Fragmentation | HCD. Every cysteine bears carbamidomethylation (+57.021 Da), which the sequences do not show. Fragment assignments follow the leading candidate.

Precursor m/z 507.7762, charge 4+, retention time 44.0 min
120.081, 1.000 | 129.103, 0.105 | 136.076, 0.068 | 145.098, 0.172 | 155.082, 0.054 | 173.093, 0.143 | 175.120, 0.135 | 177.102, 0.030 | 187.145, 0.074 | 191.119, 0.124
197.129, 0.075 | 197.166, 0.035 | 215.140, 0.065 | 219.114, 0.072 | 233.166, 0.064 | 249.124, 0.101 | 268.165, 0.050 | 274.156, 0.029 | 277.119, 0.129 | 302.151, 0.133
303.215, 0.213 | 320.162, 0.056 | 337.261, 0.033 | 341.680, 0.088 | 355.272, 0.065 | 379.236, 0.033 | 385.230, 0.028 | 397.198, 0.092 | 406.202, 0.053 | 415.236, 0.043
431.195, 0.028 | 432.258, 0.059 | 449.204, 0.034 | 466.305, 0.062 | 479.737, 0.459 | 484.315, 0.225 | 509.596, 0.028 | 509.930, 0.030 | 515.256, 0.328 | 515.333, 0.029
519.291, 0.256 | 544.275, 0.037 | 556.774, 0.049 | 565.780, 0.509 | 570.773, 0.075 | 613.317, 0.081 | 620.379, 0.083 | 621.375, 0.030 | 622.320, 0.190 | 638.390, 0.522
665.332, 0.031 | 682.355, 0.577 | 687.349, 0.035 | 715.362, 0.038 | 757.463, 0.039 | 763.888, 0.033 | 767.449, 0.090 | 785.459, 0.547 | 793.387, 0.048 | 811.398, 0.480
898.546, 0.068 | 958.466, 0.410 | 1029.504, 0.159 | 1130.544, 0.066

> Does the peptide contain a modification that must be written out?
Modifications to report: none.

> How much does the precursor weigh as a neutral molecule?
2027.076 Da, found by subtracting 1.00728 from the m/z and multiplying the difference by 4.

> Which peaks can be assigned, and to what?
{"y(1) +R": 175.120, "y(2) +K": 303.215, "y(3) +E": 432.258, "y(4) +S": 519.291, "y(5) +Y": 682.355, "y(5)++": 341.680, "y(6) +E": 811.398, "y(6)++": 406.202, "y(7) +F": 958.466, "y(7)++": 479.737, "y(7)+++": 320.162, "y(8) +A": 1029.504, "y(8)++": 515.256, "y(9) +T": 1130.544, "y(9)++": 565.780, "y(10)++ +L": 622.320, "b(3) +KLI": 355.272, "b(4) +E": 484.315, "b(6) +PG": 638.390, "b(7) +F": 785.459, "b(8) +L": 898.546, "y(3)-NH3": 415.236, "y(5)-NH3": 665.332, "y(6)-H2O": 793.387, "y(6)-H2O++": 397.198, "y(9)-H2O++": 556.774, "y(10)-H2O++": 613.317, "y(11)-NH3++": 687.349, "y(12)-H2O++": 715.362, "y(13)-H2O++": 763.888, "b(3)-H2O": 337.261, "b(4)-H2O": 466.305, "b(6)-H2O": 620.379, "b(7)-H2O": 767.449, "a(7)": 757.463, "int. TA-CO": 145.098, "int. PG": 155.082, "int. TA": 173.093, "int. LT-CO": 187.145, "int. AF-CO": 191.119, "int. LT-H2O": 197.129, "int. LT": 215.140, "int. AF": 219.114, "int. FE-CO": 249.124, "int. FE": 277.119, "int. PGF": 302.151, "int. EPGF": 431.195, "int. TAFE": 449.204, "immonium F": 120.081, "immonium Y": 136.076}

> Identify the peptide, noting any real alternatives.
KLIEPGFLTAFEYSEKR
How sure: almost certain